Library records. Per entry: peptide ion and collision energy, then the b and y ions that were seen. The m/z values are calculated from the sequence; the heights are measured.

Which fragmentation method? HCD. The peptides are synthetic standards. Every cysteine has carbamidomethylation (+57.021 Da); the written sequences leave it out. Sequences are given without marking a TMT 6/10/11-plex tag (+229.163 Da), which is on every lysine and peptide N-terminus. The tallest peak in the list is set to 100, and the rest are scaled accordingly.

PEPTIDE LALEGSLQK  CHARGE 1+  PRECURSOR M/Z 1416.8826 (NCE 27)
343.254 10 <b1>
376.276 53 <y1>
414.291 12 <b2>
504.334 63 <y2>
527.375 17 <b3>
617.418 36 <y3>
656.418 45 <b4>
704.450 17 <y4>
713.440 12 <b5>
761.472 100 <y5>
800.472 32 <b6>
890.514 43 <y6>
913.556 50 <b7>
1003.599 30 <y7>
1041.614 91 <b8>
1074.636 50 <y8>

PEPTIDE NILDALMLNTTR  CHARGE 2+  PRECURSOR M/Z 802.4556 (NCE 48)
175.119 39 <y1>
276.167 12 <y2>
344.213 100 <b1>
377.214 6 <y3>
457.297 32 <b2>
491.257 5 <y4>
570.381 11 <b3>
604.341 4 <y5>
685.408 75 <b4>
735.382 4 <y6>
756.445 48 <b5>
848.466 2 <y7>
869.529 21 <b6>
919.503 19 <y8>
1000.570 4 <b7>
1034.530 3 <y9>
1147.614 3 <y10>

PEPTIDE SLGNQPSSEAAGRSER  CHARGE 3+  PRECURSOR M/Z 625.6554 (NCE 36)
175.119 76 <y1>
304.162 5 <y2>
317.202 19 <b1>
338.180 5 <y6 2+>
373.699 52 <y7 2+>
391.194 10 <y3>
430.286 33 <b2>
438.220 5 <y8 2+>
481.736 5 <y9 2+>
487.308 38 <b3>
573.779 38 <y11 2+>
601.351 62 <b4>
604.316 10 <y5>
637.808 5 <y12 2+>
675.353 10 <y6>
723.340 24 <y14 2+>
729.409 100 <b5>
742.886 10 <b13 2+>
746.390 10 <y7>
779.882 24 <y15 2+>
786.402 10 <b14 2+>
850.924 81 <b15 2+>
875.433 5 <y8>
913.494 5 <b7>
962.465 5 <y9>
1049.497 10 <y10>
1146.550 14 <y11>